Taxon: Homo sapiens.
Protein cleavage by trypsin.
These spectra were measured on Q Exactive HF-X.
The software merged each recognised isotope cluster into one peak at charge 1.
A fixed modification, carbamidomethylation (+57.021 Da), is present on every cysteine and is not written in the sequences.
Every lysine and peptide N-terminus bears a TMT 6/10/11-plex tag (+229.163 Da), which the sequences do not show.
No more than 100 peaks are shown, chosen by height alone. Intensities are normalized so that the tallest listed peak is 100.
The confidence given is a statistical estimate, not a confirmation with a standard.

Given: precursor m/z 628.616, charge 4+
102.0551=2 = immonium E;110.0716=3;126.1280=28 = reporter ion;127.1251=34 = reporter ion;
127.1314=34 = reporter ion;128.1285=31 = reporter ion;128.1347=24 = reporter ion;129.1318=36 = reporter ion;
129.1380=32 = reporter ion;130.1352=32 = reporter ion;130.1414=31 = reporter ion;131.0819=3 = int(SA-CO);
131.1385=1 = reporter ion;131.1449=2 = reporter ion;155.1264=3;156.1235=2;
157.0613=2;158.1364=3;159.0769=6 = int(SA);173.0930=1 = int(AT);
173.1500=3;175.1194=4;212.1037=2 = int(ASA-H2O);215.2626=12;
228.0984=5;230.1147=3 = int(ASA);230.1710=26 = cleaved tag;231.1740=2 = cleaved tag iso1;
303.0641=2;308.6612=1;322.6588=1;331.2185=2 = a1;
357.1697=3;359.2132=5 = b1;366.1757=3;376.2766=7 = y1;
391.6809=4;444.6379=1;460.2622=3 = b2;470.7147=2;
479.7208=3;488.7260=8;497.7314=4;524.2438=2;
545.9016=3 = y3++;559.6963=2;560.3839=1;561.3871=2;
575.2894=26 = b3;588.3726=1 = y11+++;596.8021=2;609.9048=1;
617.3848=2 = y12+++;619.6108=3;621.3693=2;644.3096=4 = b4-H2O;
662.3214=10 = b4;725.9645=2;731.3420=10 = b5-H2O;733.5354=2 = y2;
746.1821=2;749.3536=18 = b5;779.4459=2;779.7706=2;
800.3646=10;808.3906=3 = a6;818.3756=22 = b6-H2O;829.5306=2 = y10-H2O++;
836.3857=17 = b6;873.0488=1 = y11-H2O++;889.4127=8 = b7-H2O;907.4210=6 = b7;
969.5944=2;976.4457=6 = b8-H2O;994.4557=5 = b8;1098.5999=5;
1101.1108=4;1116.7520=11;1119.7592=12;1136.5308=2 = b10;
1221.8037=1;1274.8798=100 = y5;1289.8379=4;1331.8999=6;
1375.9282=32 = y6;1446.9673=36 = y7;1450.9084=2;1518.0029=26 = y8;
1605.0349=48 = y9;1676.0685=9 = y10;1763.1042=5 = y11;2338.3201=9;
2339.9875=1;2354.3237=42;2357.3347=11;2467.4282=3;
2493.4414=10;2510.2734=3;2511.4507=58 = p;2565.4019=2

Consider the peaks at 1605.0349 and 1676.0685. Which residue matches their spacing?
Gap of 71.0336 observed, consistent with residue mass 71.0371 for alanine (A).

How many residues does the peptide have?
Length: 16 residues.

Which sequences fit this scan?
ETDSSSASAATPSKKK [secure, 99%]

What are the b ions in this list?
b1, b2, b3, b4, b5, b6, b7, b8 and b10.

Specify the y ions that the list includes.
y1, y2, y3, y5, y6, y7, y8, y9, y10, y11 and y12.